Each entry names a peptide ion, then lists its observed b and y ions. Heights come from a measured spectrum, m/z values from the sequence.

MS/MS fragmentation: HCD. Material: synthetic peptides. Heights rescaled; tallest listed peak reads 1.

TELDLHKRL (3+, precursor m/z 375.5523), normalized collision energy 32
132.102 <0.010> [y1] | 231.098 <0.180> [b2]
277.182 <0.950> [y4++] | 288.203 <0.230> [y2]
333.724 <0.510> [y5++] | 391.238 <0.650> [y6++]
416.298 <0.790> [y3] | 447.780 <0.350> [y7++]
459.209 <0.010> [b4] | 512.301 <0.070> [y8++]
553.357 <1.000> [y4] | 666.441 <0.380> [y5]
781.468 <0.540> [y6] | 894.552 <0.020> [y7]

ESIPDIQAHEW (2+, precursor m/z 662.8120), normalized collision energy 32
205.097 <0.210> [y1] | 217.082 <0.320> [b2]
330.166 <0.020> [b3] | 334.140 <0.040> [y2]
471.199 <0.300> [y3] | 498.233 <0.600> [y8++]
542.236 <0.160> [y4] | 554.775 <0.030> [y9++]
670.294 <0.140> [y5] | 783.378 <0.190> [y6]
898.405 <0.170> [y7] | 995.458 <1.000> [y8]

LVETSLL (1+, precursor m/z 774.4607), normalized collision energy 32
132.102 <0.040> [y1] | 213.160 <1.000> [b2]
245.186 <0.320> [y2] | 332.218 <0.070> [y3]
342.202 <0.540> [b3] | 433.266 <0.110> [y4]
443.250 <0.290> [b4] | 530.282 <0.170> [b5]
562.308 <0.080> [y5] | 643.366 <0.080> [b6]

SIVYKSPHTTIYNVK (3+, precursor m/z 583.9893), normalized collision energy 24
147.113 <0.070> [y1] | 201.123 <0.480> [b2]
300.192 <0.140> [b3] | 360.224 <0.020> [y3]
456.751 <0.130> [b8++] | 463.255 <0.020> [b4]
488.267 <0.050> [y8++] | 507.274 <0.090> [b9++]
523.287 <0.040> [y4] | 536.793 <0.030> [y9++]
580.309 <0.140> [y10++] | 636.372 <0.030> [y5]
644.356 <0.190> [y11++] | 725.888 <0.490> [y12++]
737.419 <0.100> [y6] | 752.893 <0.030> [b13++]
775.435 <1.000> [b7] | 802.428 <0.020> [b14++]
838.467 <0.130> [y7] | 1072.579 <0.070> [y9]
1159.611 <0.040> [y10]

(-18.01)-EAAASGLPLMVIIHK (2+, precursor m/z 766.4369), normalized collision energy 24
147.113 <0.040> [y1] | 254.114 <0.050> [b3]
284.172 <0.090> [y2] | 325.151 <0.280> [b4]
397.256 <0.070> [y3] | 412.183 <0.120> [b5]
469.204 <0.360> [b6] | 475.796 <0.090> [y8++]
510.340 <0.110> [y4] | 532.338 <0.020> [y9++]
560.849 <0.050> [y10++] | 582.288 <0.250> [b7]
604.365 <0.120> [y11++] | 609.408 <0.050> [y5]
639.884 <0.050> [y12++] | 675.402 <0.030> [y13++]
679.341 <0.010> [b8] | 740.449 <0.050> [y6]
792.425 <0.020> [b9] | 853.533 <0.020> [y7]
923.466 <0.020> [b10] | 950.586 <1.000> [y8]
1022.534 <0.030> [b11] | 1063.670 <0.040> [y9]
1120.691 <0.130> [y10] | 1135.618 <0.010> [b12]
1207.723 <0.070> [y11] | 1385.761 <0.020> [b14]

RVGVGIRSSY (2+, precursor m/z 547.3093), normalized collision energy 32
182.081 <0.940> [y1] | 269.113 <0.430> [y2]
313.198 <0.070> [b3] | 369.740 <0.890> [b7++]
412.267 <0.300> [b4] | 413.256 <0.210> [b8++]
456.772 <0.570> [b9++] | 469.288 <0.450> [b5]
512.246 <0.150> [y4] | 582.372 <0.520> [b6]
682.352 <0.320> [y6] | 781.420 <0.090> [y7]
838.442 <1.000> [y8] | 937.510 <0.870> [y9]